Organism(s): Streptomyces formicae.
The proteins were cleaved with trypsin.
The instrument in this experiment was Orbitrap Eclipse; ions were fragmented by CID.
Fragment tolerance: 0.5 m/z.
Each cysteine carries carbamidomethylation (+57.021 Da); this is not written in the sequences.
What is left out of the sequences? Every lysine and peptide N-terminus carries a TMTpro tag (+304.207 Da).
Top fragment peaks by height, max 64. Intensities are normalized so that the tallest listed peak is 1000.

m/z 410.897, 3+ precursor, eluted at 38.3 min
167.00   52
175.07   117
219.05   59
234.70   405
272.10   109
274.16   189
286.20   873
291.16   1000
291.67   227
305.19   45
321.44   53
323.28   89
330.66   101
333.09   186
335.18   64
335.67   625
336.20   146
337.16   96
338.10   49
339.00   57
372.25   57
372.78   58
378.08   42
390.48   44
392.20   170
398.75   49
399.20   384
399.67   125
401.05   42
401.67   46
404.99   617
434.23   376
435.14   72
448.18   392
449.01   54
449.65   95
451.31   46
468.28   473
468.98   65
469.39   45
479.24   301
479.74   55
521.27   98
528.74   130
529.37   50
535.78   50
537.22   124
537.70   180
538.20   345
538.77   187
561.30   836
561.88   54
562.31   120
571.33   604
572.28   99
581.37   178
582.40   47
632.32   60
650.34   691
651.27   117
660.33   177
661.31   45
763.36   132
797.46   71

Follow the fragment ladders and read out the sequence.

The precursor appears at m/z 410.897 with charge 3+; its neutral mass is 1229.669 Da.

y series (read from the C-terminus; start 19.018, water plus a proton):
y1 175.07: +156.05 = R
y3 333.09: +158.02 = a gap (could be A + S, or G + T, in either order)
y4 448.18: +115.09 = D
y5 561.30: +113.12 = L/I
y6 660.33: +99.03 = V
y7 797.46: +137.13 = H
From: last y ion; to: whole peptide (MH+); difference: 433.22 = E with the terminal +304.21

Beginning at a proton (1.007), read the b ions from the N-terminus:
b1 434.23: +433.22 = E with the terminal +304.21
b2 571.33: +137.10 = H

From these steps alone: EHVLD<158.02>R. Each L may be isoleucine.

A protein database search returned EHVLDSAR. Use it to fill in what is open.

- SA: calculated 158.069, observed 158.02
The whole peptide comes to 1229.669 Da, against 1229.669 measured.

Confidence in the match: near certain, 99%
Fragment annotation: 175.07 y(1), 272.10 y(5)-H2O++, 286.20 b(2)++, 330.66 y(6)++, 333.09 y(3), 335.67 b(3)++, 392.20 b(4)++, 399.20 y(7)++, 404.99 p-H2O+++, 434.23 b(1), 435.14 b(1) 13C, 448.18 y(4), 449.01 y(4) 13C, 449.65 b(5)++, 528.74 b(7)++, 561.30 y(5), 571.33 b(2), 572.28 b(2) 13C, 660.33 y(6), 661.31 y(6) 13C, 797.46 y(7)